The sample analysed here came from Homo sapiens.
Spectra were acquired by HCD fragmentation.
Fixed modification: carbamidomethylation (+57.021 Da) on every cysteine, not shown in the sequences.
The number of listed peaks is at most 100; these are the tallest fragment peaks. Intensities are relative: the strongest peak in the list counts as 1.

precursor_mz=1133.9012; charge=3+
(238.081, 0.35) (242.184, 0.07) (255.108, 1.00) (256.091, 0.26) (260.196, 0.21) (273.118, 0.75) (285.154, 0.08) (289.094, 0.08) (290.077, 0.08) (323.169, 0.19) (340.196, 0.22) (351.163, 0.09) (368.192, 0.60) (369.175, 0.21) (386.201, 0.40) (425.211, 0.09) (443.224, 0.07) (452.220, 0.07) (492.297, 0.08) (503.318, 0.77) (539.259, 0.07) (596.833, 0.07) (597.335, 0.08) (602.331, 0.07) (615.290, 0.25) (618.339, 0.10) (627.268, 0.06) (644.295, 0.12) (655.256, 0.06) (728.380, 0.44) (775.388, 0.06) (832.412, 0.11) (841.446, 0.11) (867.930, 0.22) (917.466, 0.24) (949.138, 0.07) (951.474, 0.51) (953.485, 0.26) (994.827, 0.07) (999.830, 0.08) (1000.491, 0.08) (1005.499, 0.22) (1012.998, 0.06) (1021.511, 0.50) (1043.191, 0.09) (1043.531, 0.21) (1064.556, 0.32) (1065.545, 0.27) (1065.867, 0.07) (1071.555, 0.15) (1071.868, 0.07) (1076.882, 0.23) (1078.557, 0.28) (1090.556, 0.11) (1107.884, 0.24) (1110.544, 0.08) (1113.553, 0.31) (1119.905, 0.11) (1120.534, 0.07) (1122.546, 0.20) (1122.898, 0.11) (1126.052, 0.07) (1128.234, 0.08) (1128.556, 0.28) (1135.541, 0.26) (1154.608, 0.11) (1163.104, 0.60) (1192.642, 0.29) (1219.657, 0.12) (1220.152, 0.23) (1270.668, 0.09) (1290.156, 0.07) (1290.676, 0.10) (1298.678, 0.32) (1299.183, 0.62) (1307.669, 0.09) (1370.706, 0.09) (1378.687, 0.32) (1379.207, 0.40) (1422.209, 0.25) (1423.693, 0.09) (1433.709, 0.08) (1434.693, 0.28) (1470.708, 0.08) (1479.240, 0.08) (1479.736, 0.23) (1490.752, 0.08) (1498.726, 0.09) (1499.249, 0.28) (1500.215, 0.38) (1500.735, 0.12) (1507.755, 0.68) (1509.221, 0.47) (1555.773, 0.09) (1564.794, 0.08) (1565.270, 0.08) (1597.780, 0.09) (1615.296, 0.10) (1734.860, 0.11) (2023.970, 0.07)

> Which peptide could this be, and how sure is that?
- [+43.0058]-QTIGNSCGTIGLIHAVANNQDKLGFEDGSVLK | 99%

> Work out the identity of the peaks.
242.18: y2-18, 255.11: b2-18, 256.09: b2-17, 260.20: y2, 273.12: b2, 285.15: int(IGN), 368.19: b3-18, 369.18: b3-17, 386.20: b3, 425.21: b4-18, 443.22: b4, 503.32: y5, 539.26: b5-18, 596.83: y11(2+), 597.34: y11(2+) iso1, 618.34: y6, 627.27: b6-17, 644.30: b6, 775.39: y14(2+), 832.41: y15(2+), 867.93: y16(2+), 917.47: y17(2+), 951.47: y9, 1005.50: y29(3+), 1013.00: y19-17(2+), 1021.51: y19(2+), 1043.19: y30(3+), 1043.53: y30(3+) iso1, 1064.56: y10, 1076.88: y31(3+), 1128.23: p-17(3+), 1154.61: y22-17(2+), 1163.10: y22(2+), 1192.64: y11, 1219.66: y23(2+), 1220.15: y23(2+) iso1, 1290.16: y25-17(2+), 1298.68: y25(2+), 1299.18: y25(2+) iso1, 1307.67: y12, 1378.69: y26(2+), 1422.21: y27(2+), 1470.71: y28-17(2+), 1479.24: y28(2+), 1479.74: y28(2+) iso1, 1498.73: y29-18(2+), 1499.25: y29-17(2+), 1507.76: y29(2+), 1555.77: y30-17(2+), 1734.86: y16